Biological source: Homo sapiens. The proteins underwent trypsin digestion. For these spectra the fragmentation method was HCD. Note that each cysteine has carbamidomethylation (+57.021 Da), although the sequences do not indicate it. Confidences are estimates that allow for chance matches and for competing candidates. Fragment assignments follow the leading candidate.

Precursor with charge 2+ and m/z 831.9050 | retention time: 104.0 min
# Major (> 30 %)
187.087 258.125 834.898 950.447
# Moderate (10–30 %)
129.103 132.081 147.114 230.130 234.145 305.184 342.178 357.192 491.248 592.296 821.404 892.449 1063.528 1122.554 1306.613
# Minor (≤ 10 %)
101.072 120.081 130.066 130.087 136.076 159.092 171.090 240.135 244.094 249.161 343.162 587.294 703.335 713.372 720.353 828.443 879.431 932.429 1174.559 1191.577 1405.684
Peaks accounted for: {"immonium Q": 101.072, "y(1)-H2O": 129.103, "y(1)-NH3": 130.087, "y(1)": 147.114, "immonium W": 159.092, "a(2)": 230.130, "y(2)": 234.145, "int. N(deam)Q": 244.094, "b(2)": 258.125, "y(3)": 305.184, "int. VN(deam)Q": 343.162, "b(3)": 357.192, "y(5)": 491.248, "y(11)-H2O^2": 587.294, "y(6)": 592.296, "b(6)": 713.372, "y(7)": 720.353, "y(8)": 821.404, "y(9)-H2O": 932.429, "y(9)": 950.447, "y(10)": 1063.528, "y(11)-NH3": 1174.559, "y(11)": 1191.577, "y(12)": 1306.613, "y(13)": 1405.684}
Possible peptides: {"AWVN(deam)QLETQTGEASK": "good, 95%"}
Formula: C71H111N19O27 | Monoisotopic mass: 1661.7897 Da | Precursor error: +3.5 ppm | Precursor neutral mass: 1661.795 Da | Stretches of unproven order: A1-W2, G11-E12